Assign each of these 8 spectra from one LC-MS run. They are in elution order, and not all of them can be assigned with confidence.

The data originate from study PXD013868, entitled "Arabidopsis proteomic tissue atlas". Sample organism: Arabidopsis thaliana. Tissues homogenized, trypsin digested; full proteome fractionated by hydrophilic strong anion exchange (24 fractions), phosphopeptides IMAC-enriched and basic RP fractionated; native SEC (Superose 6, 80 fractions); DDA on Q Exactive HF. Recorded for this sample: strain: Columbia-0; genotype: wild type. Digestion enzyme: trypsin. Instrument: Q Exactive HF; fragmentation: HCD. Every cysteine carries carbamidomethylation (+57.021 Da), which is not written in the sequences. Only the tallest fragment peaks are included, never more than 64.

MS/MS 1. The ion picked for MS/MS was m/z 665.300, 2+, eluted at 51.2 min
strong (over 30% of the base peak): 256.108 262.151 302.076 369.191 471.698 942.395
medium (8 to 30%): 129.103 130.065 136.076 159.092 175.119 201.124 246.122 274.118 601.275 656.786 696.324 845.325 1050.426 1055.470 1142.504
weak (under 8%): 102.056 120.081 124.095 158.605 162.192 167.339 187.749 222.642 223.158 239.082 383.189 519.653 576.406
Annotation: 175.119: y1 +R | 262.151: y2 +S | 601.275: y5 +HSD | 845.325: y7 +ED | 942.395: y8 +P | 471.698: y8^2 | 1055.470: y9 +L | 1142.504: y10 +S | 274.118: b2 +WS | 256.108: b2-18 | 369.191: b3-18 | 246.122: a2 | 201.124: int(SL) | 102.056: imm(E) | 159.092: imm(W)
Top hit: WSLPEDHSDSR at M+1 (secure)
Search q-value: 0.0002; Residues the ladder does not order: E5-D6, H7-D9

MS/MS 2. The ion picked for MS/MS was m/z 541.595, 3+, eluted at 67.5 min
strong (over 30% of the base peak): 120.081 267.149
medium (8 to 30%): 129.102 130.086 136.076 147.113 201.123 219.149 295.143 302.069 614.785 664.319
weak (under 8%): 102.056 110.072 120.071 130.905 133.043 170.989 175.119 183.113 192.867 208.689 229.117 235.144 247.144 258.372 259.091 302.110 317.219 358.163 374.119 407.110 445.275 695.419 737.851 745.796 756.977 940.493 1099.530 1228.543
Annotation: 147.113: y1 +K | 317.219: y3 +GI | 445.275: y4 +Q | 695.419: y6 +HI | 1099.530: y9 +ECD | 614.785: y10^2 +E | 664.319: y11^2 +V | 737.851: y12^2 +F | 295.143: b2 +FF | 129.102: y1-18 | 130.086: y1-17 | 267.149: a2 | 201.123: int(VE-28) | 219.149: int(FV-28) | 229.117: int(VE) | 247.144: int(FV) | 259.091: int(EE) | 358.163: int(VEE) | 102.056: imm(E) | 110.072: imm(H) | 120.081: imm(F) | 133.043: imm(C(cam))
Top hit: FFVEECDHIQGIK at M+1 (secure)
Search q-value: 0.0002; Residues the ladder does not order: E5-D7, H8-I9, G11-I12

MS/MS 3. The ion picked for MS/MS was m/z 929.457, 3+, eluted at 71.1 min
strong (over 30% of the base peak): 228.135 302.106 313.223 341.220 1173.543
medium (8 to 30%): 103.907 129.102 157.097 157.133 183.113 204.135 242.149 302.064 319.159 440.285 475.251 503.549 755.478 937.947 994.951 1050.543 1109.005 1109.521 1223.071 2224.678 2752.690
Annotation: 204.135: y2 +GK | 319.159: y3 +D | 475.251: y5 +GV | 937.947: y18^2 | 994.951: y19^2 +N | 1109.005: y21^2 +DI | 1173.543: y22^2 +E | 1223.071: y23^2 +V | 157.097: b2 +VG | 228.135: b3 +A | 341.220: b4 +I | 440.285: b5 +V | 129.102: a2 | 313.223: a4 | 242.149: int(GAI)
Top hit: VGAIVEDINQSADVENEGLNKDGVDGK at M+1 (probable)
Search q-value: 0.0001; Residues the ladder does not order: V1-G2, D7-I8, Q10-D22, G23-V24, G26-K27

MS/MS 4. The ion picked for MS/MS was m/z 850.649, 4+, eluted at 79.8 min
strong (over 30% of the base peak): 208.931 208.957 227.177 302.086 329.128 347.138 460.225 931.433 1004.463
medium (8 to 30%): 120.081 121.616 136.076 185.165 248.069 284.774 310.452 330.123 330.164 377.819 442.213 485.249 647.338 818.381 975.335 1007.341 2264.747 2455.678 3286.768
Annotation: 485.249: y4 | 1004.463: y17^2 | 248.069: b2 +CS | 347.138: b3 +V | 460.225: b4 +L | 818.381: b8 | 329.128: b3-18 | 442.213: b4-18 | 120.081: imm(F)
Top hit: CSVLVSGDSTGTVQFWDSEHGTLLEAHSNHK at M+1 (uncertain)

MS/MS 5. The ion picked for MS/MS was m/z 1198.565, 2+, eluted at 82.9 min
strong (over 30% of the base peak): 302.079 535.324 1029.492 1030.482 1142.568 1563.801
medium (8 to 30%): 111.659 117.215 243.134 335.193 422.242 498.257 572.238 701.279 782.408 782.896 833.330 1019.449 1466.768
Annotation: 335.193: y3 +STK | 498.257: y4 +Y | 1029.492: y9 | 1142.568: y10 +L | 1466.768: y13 +PQV | 1563.801: y14 +P | 782.408: y14^2 | 243.134: b2 +EL | 833.330: b7 | 572.238: b5-18 | 701.279: b6-18 | 422.242: int(PPQV) | 535.324: int(PPQVL)
Top hit: ELMDTENPPQVLPN[Deamidated]GYVYSTK (favoured)

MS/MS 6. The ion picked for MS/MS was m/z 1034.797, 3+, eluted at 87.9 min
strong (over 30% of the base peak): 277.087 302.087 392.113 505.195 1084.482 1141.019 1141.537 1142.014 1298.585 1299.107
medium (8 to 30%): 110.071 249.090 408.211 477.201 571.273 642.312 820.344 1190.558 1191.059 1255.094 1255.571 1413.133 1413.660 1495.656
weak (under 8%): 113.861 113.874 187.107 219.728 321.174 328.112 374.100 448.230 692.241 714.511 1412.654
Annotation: 321.174: y3 +SSK | 408.211: y4 +S | 571.273: y5 +Y | 642.312: y6 +A | 1495.656: y13 | 1084.482: y19^2 | 1141.019: y20^2 +I | 1190.558: y21^2 +V | 1255.094: y22^2 +E | 1298.585: y23^2 +S | 1412.654: y25^2 +DL | 277.087: b2 +M[Oxidation]E | 392.113: b3 +D | 505.195: b4 +L | 820.344: b7 +SEV | 328.112: b3-64 | 374.100: b3-18 | 249.090: a2 | 477.201: a4 | 110.071: imm(H) | 1191.059: y21^2+i
Top hit: M[Oxidation]EDLSEVITSAEFHPTHCNMLAYSSSK at M+2 (probable)
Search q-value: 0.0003; Residues the ladder does not order: M1-E2, T9-H14, P15-L21, S25-K27

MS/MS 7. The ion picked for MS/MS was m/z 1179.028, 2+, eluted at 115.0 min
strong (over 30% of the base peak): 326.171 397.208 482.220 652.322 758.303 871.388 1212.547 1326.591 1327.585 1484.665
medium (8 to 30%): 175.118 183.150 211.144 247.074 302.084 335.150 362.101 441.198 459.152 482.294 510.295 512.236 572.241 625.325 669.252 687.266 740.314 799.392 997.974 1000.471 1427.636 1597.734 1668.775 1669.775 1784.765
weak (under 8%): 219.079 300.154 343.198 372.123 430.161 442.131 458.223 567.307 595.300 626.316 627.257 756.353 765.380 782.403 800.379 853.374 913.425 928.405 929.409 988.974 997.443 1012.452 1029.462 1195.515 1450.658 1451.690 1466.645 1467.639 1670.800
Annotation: 175.118: y1 +R | 335.150: y2 +C | 482.220: y3 +F | 595.300: y4 +I | 652.322: y5 +G | 799.392: y6 +F | 913.425: y7 +N | 1000.471: y8 +S | 1212.547: y10 +PD | 1326.591: y11 +N | 1427.636: y12 +T | 1484.665: y13 +G | 1597.734: y14 +L | 1668.775: y15 +A | 247.074: b2 +DM | 362.101: b3 +D | 459.152: b4 +P | 572.241: b5 +L | 687.266: b6 +D | 758.303: b7 +A | 871.388: b8 +L | 928.405: b9 +G | 1029.462: b10 +T | 1195.515: y10-17 | 1466.645: y13-18 | 1467.639: y13-17 | 988.974: y18-17^2 | 669.252: b6-18 | 853.374: b8-18 | 219.079: a2 | 183.150: int(PL-28) | 211.144: int(PL) | 300.154: int(LDA) | 326.171: int(DPL) | 343.198: int(ALGT) | 397.208: int(PLDA) | 441.198: int(DPLD) | 510.295: int(PLDAL) | 929.409: b9+i | 1327.585: y11+i | 1669.775: y15+i
Top hit: DMDPLDALGTNPDSNFGIFCR at M+2 (secure)
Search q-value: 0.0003; Residues the ladder does not order: D1-M2, P12-D13

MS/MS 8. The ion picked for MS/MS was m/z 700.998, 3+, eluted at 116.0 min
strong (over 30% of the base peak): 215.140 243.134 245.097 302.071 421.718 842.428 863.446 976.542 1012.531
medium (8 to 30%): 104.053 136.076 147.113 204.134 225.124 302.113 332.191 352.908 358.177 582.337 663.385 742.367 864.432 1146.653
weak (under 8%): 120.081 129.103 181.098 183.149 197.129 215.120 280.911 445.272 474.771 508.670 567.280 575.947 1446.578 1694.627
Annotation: 147.113: y1 +K | 204.134: y2 +G | 332.191: y3 +Q | 445.272: y4 +L | 582.337: y5 +H | 742.367: y6 +C | 567.280: y9^2 +DLY | 243.134: b2 +EL | 129.103: y1-18 | 225.124: b2-18 | 215.140: a2 | 358.177: int(PM[Oxidation]I) | 104.053: imm(M) | 120.081: imm(F) | 136.076: imm(Y)
Top hit: ELMPM[Oxidation]IFSDLYCHLQGK at M+3 (probable); or ELM[Oxidation]PMIFSDLYCHLQGK at M+3 (outside chance)
Residues the ladder does not order: E1-L2, M3-S8, D9-Y11